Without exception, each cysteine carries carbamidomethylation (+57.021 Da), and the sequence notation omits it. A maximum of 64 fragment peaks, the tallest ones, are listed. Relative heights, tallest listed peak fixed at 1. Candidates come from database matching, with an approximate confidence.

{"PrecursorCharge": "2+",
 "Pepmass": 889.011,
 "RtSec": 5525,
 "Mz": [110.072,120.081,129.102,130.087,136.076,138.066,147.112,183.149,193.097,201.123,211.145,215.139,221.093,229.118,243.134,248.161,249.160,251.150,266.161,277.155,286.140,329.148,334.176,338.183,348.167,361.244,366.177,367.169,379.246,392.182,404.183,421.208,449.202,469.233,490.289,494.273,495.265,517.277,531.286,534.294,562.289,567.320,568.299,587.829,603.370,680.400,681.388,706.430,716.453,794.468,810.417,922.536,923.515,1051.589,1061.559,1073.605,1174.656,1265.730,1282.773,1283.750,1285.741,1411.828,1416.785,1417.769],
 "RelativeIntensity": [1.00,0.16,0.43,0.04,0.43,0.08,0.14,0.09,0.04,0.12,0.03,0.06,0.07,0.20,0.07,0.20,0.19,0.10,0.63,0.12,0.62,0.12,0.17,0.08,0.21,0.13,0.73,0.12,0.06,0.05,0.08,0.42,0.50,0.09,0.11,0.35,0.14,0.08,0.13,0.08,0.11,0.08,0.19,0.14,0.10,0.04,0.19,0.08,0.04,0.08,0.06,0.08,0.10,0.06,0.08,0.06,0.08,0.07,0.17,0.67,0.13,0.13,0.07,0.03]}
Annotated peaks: 110.072 [imm H]; 129.102 [y(1)-H2O]; 130.087 [y(1)-NH3]; 147.112 [y(1)]; 183.149 [PI-CO internal]; 201.123 [a(2)]; 211.145 [PI internal]; 215.139 [LT internal]; 229.118 [b(2)]; 243.134 [IQ(+0.98) internal]; 248.161 [y(2)]; 251.150 [LH internal]; 266.161 [HK internal]; 338.183 [a(3)]; 348.167 [b(3)-H2O]; 361.244 [y(3)]; 366.177 [b(3)]; 379.246 [LHK internal]; 469.233 [PIQ(+0.98)E internal]; 490.289 [y(4)]; 494.273 [b(4)]; 531.286 [b(9)^2]; 568.299 [PIQ(+0.98)EV internal]; 587.829 [b(10)^2]; 603.370 [y(5)]; 706.430 [y(12)^2]; 716.453 [y(6)]; 1061.559 [b(9)]; 1073.605 [y(9)]; 1174.656 [b(10)]; 1265.730 [y(11)-H2O]; 1283.750 [y(11)]; 1411.828 [y(12)]; 1416.785 [b(12)]
Putative peptide: DLHKPIQ(+0.98)EVIIELTK
ID confidence: high
PTMs: deamidation on Q7 | Calculated mass: 1776.0033 Da | Intensity explained: 59% | Bonds covered: 10 of 14

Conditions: In terms of species, the sample is from Homo sapiens. Conditions of this sample: material: liver tissue; method: LC-MS/MS, Q Exactive HF. The peptides come from proteins digested with trypsin. Note that fragmentation was by HCD.